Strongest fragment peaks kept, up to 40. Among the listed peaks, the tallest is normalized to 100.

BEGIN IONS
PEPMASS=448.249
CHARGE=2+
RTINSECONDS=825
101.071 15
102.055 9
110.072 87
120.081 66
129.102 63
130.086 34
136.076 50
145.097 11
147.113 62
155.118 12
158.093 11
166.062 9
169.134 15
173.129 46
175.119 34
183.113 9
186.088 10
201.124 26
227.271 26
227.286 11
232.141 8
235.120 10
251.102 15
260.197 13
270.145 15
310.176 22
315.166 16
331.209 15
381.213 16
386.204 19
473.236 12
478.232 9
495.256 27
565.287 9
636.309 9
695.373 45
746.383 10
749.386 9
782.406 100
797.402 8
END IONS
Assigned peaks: 129.102 = y1-H2O, 130.086 = y1-NH3, 136.076 = imm(Y), 147.113 = y1, 158.093 = internal-NA-CO, 173.129 = a2, 183.113 = b2-H2O, 186.088 = internal-NA, 201.124 = b2, 270.145 = b3-H2O, 310.176 = y2, 315.166 = internal-SIN, 381.213 = y3, 386.204 = internal-SINA, 478.232 = y4-NH3, 495.256 = y4, 695.373 = y6, 749.386 = b7, 782.406 = y7
Hits:
  ISSINAYK (0.99)
Modifications: none | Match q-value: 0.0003 | Termini: one end was not made by the enzyme

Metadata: Peptides were produced with trypsin as the protease. Fragmentation mode: HCD.